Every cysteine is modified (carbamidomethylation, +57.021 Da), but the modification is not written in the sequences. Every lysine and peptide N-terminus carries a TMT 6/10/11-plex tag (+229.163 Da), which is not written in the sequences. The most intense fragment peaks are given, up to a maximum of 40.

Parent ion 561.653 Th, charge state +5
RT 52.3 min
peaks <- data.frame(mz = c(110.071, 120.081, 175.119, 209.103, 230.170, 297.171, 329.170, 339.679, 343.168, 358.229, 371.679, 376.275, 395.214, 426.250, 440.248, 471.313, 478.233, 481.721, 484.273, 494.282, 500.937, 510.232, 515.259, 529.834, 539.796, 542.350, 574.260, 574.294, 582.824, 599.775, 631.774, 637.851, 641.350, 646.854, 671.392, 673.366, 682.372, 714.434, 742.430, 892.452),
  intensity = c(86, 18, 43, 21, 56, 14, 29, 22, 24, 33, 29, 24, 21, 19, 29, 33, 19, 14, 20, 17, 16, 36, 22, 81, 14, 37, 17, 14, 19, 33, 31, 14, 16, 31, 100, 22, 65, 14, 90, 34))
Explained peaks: 175.119 [y1] | 343.168 [b5²⁺] | 371.679 [b6²⁺] | 481.721 [b8²⁺] | 510.232 [b9²⁺] | 574.260 [b11²⁺] | 631.774 [b12²⁺] | 395.214 [y3-CH4SO] | 494.282 [y4-CH4SO] | 641.350 [y5-CH4SO] | 892.452 [y8-CH4SO] | 484.273 [b4-CH4SO] | 110.071 [Imm-H] | 120.081 [Imm-F] | 230.170 [whole tag]
Call: GM(+15.99)GGHGYGGAGDASSGFHGGHFVHM(+15.99)R [90%]
Chemical formula: C116[13C]4H171N38[15N]O36S2 | Calculated mass: 2803.2295 Da | Explained intensity: 36% | Cleavages seen: 7 of 25 | Precursor neutral mass: 2803.229 Da

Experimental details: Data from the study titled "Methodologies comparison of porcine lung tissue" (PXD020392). Material from Sus scrofa domesticus was analysed. The sample: material: lung tissue; tmt mix: control and hydrogen sulfide inhalation lung samples; fraction: fraction 4. Digestion of the proteins employed trypsin. Fragmentation by HCD; spectra measured on Orbitrap Fusion Lumos.